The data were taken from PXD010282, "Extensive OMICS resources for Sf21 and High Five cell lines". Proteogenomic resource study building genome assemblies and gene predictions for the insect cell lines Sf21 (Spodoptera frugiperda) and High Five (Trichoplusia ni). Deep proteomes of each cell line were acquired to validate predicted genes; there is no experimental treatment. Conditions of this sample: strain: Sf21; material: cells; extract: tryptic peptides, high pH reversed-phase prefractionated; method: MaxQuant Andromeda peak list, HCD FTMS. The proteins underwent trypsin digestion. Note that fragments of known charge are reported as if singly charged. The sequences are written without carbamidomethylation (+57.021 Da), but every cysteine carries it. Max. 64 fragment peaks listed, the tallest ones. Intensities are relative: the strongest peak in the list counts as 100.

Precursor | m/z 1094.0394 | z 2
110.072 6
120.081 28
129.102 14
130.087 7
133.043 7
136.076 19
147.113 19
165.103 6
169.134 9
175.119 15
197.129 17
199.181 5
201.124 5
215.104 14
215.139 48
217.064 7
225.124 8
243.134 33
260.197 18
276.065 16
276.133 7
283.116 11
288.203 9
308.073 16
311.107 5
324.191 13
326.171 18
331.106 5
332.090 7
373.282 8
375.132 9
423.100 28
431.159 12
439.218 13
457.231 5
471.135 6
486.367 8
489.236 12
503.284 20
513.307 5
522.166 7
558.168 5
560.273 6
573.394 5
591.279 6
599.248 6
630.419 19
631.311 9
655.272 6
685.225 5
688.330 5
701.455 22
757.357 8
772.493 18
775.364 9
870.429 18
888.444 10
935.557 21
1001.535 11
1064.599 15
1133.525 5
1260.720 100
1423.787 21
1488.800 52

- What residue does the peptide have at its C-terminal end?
  Residue: lysine (K).

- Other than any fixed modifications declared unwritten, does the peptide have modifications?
  Yes, namely oxidation on M6.

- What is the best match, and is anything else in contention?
  EIVDCM(+15.99)YPVEYAAGSLIIK
How sure: 99%
Not ruled out: none

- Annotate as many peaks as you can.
  129.10 y1-H2O | 130.09 y1-NH3 | 133.04 imm(C(cam)) | 136.08 imm(Y) | 147.11 y1 | 169.13 int. PV-CO | 197.13 int. PV | 201.12 int. SL | 215.10 int. VD | 215.14 a2 | 225.12 b2-H2O | 243.13 b2 | 260.20 y2 | 276.07 int. DC | 308.07 int. CM(+15.99) | 311.11 int. M(+15.99)Y | 324.19 b3-H2O | 326.17 int. PVE | 373.28 y3 | 375.13 int. VDC | 423.10 int. DCM(+15.99) | 439.22 b4-H2O | 457.23 b4 | 471.14 int. CM(+15.99)Y | 486.37 y4 | 489.24 int. YPVE | 522.17 int. VDCM(+15.99) | 560.27 int. PVEYA | 573.39 y5 | 599.25 b5-H2O | 630.42 y6 | 631.31 int. PVEYAA | 701.46 y7 | 772.49 y8 | 935.56 y9 | 1064.60 y10 | 1260.72 y12 | 1423.79 y13